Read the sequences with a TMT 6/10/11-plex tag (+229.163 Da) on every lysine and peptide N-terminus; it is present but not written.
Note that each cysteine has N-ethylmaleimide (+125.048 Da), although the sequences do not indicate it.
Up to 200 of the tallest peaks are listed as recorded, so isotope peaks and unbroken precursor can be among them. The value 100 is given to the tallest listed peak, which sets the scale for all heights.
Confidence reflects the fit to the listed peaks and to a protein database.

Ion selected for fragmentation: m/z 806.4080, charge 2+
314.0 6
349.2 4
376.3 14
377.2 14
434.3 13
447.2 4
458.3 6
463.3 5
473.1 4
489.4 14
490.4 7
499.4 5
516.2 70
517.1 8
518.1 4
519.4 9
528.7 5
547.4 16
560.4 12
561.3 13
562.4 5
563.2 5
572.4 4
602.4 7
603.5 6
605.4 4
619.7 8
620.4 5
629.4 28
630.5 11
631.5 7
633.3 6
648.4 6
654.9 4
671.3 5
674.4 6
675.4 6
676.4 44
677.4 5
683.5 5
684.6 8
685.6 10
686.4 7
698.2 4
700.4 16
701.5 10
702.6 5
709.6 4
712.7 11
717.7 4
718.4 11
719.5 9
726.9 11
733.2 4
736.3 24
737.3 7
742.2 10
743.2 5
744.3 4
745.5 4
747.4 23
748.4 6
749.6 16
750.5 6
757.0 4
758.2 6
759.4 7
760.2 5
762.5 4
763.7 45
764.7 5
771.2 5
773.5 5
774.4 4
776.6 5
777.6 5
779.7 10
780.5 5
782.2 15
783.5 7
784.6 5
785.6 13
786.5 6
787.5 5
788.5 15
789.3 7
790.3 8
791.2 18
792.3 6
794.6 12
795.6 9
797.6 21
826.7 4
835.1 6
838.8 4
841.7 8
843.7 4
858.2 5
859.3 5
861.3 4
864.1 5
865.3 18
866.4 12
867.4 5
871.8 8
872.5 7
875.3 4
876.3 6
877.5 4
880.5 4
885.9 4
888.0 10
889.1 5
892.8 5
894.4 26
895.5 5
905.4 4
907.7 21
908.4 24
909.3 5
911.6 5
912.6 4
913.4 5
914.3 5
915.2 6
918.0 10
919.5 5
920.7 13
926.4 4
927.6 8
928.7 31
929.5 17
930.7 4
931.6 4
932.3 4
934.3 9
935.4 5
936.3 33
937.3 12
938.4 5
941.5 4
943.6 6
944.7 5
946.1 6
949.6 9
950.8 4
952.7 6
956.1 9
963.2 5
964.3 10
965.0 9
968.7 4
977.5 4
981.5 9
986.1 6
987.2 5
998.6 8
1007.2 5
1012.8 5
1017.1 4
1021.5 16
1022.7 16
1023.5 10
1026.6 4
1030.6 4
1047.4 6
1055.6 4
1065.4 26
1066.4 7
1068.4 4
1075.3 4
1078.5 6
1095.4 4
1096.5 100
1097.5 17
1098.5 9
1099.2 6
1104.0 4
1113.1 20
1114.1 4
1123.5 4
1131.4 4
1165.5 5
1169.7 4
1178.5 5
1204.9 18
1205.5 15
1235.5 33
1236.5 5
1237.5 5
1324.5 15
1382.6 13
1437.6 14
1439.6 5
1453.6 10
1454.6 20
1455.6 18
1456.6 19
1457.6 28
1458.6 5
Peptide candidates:
  FGIEAFSDCLR	0.99
PTMs: only the fixed ones
Elemental formula: C70[13C]4H111N16[15N]O21S
Error: +3.0 ppm
Order not shown by the fragments: none
Fragment assignments:
349.2,a1
377.2,b1
434.3,b2
516.2,y3
517.1,y3 isotope
547.4,b3
648.4,a4
676.4,b4
677.4,b4 isotope
718.4,y5
747.4,b5
748.4,b5 isotope
797.6,p-H2O++
865.3,y6
866.4,y6 isotope
894.4,b6
895.5,b6 isotope
936.3,y7
937.3,y7 isotope
981.5,b7
1047.4,y8-H2O
1065.4,y8
1066.4,y8 isotope
1078.5,b8-H2O
1096.5,b8
1097.5,b8 isotope
1178.5,y9
1235.5,y10
1236.5,y10 isotope
1324.5,b9
1437.6,b10

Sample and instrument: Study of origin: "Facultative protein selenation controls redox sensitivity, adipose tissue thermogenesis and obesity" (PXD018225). Species: Mus musculus. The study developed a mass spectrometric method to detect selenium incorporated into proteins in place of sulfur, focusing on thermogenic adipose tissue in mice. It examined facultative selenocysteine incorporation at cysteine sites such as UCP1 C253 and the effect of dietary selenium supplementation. Protease for the digest: trypsin. Fragmentation was carried out by CID, with LTQ Orbitrap Velos as the instrument. Fragment tolerance: 0.5 m/z.